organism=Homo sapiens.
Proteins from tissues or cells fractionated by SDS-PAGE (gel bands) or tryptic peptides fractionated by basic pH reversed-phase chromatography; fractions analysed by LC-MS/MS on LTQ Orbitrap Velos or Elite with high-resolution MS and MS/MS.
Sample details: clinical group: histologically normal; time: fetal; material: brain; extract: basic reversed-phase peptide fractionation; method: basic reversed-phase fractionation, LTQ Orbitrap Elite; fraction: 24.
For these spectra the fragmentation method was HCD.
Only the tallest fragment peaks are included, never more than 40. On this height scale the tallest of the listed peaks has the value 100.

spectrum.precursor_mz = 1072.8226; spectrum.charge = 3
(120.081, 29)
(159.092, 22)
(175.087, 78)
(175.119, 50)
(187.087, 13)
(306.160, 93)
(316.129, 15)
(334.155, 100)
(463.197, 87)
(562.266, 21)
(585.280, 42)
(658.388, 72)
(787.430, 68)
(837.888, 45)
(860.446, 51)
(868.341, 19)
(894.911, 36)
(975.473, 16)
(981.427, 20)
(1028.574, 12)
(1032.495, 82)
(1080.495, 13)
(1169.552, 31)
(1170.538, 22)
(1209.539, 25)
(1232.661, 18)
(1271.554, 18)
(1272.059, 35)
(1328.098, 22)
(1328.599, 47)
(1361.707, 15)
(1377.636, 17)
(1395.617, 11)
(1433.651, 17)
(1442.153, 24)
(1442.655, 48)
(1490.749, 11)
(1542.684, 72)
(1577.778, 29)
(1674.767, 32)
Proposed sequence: FWEVISDEHGIDPTGSYHGDSDLQ(+0.98)LERI
Estimated confidence: about even
Precursor neutral mass: 3215.446 Da
Identified fragments:
| m/z | ion |
|---|---|
| 334.155 | b2 |
| 306.160 | a2 |
| 463.197 | b3 |
| 1442.655 | y26 2+ iso1 |
| 1328.599 | y24 2+ iso1 |
| 837.888 | y15-NH3 2+ |
| 894.911 | y16 2+ |
| 1272.059 | y23 2+ iso1 |
| 1674.767 | y15-NH3 |
| 120.081 | Imm-F |
| 1442.153 | y26 2+ |
| 159.092 | Imm-W |
| 1328.098 | y24 2+ |
| 1170.538 | y21 2+ |
| 562.266 | b4 |
| 1271.554 | y23 2+ |
| 1433.651 | y26-NH3 2+ |
| 1377.636 | y25 2+ |